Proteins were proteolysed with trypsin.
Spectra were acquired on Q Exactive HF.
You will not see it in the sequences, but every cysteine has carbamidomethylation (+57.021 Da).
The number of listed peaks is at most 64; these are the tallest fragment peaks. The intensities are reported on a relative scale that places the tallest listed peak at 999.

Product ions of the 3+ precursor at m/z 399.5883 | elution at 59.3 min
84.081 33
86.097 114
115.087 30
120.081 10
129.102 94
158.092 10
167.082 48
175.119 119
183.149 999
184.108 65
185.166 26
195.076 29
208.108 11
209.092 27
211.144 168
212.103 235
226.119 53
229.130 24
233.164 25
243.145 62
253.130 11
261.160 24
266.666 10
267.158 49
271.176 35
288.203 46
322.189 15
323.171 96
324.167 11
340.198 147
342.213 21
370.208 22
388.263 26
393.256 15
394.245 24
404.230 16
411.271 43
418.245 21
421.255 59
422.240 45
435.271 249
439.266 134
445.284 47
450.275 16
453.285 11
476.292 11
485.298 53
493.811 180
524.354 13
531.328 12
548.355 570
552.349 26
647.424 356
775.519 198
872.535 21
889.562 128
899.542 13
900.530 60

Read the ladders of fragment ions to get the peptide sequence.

The precursor, m/z 399.5883 with charge state 3+, has neutral mass 1195.743 Da.

y ladder (C-terminus first), start = water + proton (19.018):
y1 175.119: +156.101 = R
y2 288.203: +113.084 = L/I
y3 435.271: +147.068 = F
y4 548.355: +113.084 = L/I
y5 647.424: +99.069 = V
y6 775.519: +128.095 = K
y7 889.562: +114.043 = N
Difference between MH+ and the last y ion: 307.19 = residues not identified by this step

Take a proton (1.007) as the start and read the b series from the N-terminus:
b2 211.144: +210.137 = possibly L/I + P
b4 422.240: +211.096 = possibly N + P

Joining the ladders at b 211.144 and y 889.562: 97.05 = P

Result: <gap 210.137>PNKVLFLR, incomplete where a mass is shown. Mass does not tell L from I, so L stands for either.

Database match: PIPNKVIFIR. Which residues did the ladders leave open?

210.137 Da is PI, whose residues add up to 210.137.
The peptide's calculated mass is 1195.744 Da.

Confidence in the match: very strong, 99%
Fragment ions:
183.149,a2+
548.355,y4+
647.424,y5+
435.271,y3+
212.103,int. PN
775.519,y6+
493.811,y8++
211.144,b2+
340.198,int. PNK
439.266,int. PNKV
889.562,y7+
175.119,y1+
86.097,imm(L/I)
184.108,int. PN-CO
243.145,int. NK
485.298,y8-NH3++
267.158,b5-NH3++
445.284,y7++
288.203,y2+
422.240,b4+
271.176,y2-NH3+
84.081,imm(K-NH3)
552.349,int. PNKVI
388.263,y6++
233.164,int. IF-CO
261.160,int. IF
394.245,a4+
418.245,y3-NH3+
342.213,int. NKV
872.535,y7-NH3+
404.230,b4-H2O+
531.328,y4-NH3+
453.285,int. IPNK
158.092,y1-NH3+
120.081,imm(F)
266.666,b5-H2O++